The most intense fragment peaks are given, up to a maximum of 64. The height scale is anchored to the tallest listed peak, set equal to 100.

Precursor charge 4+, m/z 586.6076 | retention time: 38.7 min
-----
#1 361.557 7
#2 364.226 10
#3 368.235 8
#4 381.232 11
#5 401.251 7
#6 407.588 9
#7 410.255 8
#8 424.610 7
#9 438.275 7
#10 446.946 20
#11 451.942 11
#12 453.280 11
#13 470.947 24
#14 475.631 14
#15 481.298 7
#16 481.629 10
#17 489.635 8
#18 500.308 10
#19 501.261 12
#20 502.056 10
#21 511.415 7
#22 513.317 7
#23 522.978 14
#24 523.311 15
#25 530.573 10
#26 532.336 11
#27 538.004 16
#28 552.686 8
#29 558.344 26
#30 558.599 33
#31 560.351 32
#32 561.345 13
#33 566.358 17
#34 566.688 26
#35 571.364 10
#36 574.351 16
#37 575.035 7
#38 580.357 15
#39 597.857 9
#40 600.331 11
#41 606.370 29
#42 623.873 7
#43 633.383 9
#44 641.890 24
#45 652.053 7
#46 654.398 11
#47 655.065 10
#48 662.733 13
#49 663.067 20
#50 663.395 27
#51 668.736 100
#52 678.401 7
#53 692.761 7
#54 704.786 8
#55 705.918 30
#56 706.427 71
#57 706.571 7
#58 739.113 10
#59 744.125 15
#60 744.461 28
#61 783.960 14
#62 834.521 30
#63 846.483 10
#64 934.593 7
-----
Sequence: (ac)-ALLPRALGVGAAPSLRRAARALT (probable)
Formula: C103H183N35O27 | Calculated monoisotopic mass: 2342.4023 Da | Precursor mass error: -0.4 ppm | Intensity explained: 47% | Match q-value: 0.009 | Source protein: Glutathione reductase, mitochondrial (Gsr, P47791) | Species: Mus musculus | Precursor neutral mass: 2342.401 Da
Fragment ions:
ion	m/z
y20+++	668.736
y21+++	706.427
y22++++ isotope	558.599
b8	834.521
y14++	705.918
y11++	606.370
y22+++ isotope	744.461
y22++++	558.344
y14+++	470.947
y12++	641.890
y16+++ isotope	523.311
y22+++	744.125
y16++	783.960
y16+++	522.978
y13+++	451.942
y11-NH3++	597.857
y5-H2O	513.317

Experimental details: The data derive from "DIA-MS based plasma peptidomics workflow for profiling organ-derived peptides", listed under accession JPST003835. The sample material stems from Mus musculus. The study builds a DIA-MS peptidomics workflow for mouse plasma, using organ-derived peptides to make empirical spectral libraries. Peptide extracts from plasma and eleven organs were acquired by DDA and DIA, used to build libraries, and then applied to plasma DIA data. Conditions of this sample: material: kidney; extract: endogenous peptide extract. Which protease was used? None; the peptides were measured undigested. Instrument of acquisition: timsTOF HT.